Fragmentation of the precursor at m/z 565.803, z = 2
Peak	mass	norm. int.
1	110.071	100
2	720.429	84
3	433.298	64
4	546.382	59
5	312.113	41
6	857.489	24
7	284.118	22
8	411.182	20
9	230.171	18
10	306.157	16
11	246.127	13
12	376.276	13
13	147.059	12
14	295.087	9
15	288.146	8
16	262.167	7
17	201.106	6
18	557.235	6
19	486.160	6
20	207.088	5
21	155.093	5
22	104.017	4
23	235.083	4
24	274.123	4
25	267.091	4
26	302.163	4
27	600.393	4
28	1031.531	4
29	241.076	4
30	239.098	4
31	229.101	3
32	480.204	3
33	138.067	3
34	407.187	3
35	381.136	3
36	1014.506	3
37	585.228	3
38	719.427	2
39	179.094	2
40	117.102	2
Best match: VC[Propionamide]HC[Propionamide]LGK[TMT6plex] 99%
Formula: C45[13C]4H84N13[15N]O12S2 | Monoisotopic mass: 1129.5939 Da | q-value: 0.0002 | Organism: Mus musculus | Order not shown by the fragments: none
Fragment ions:
- 376.276: y1
- 433.298: y2
- 546.382: y3
- 720.429: y4
- 857.489: y5
- 1031.531: y6
- 274.123: b2
- 411.182: b3
- 585.228: b4
- 1014.506: y6-NH3
- 246.127: a2
- 557.235: a4
- 284.118: int. C[Propionamide]H-CO
- 312.113: int. C[Propionamide]H
- 486.160: int. C[Propionamide]HC[Propionamide]
- 110.071: immonium H
- 230.171: intact tag

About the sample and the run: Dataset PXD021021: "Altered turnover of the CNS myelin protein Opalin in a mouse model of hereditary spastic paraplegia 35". Source organism: Mus musculus. The sample: material: brain myelin; mixed conditions: wild type and FA2H knockout at 6, 13 and 17 months. Cleavage enzyme: trypsin. Data acquired on LTQ Orbitrap Velos. The software merged each recognised isotope cluster into one peak at charge 1.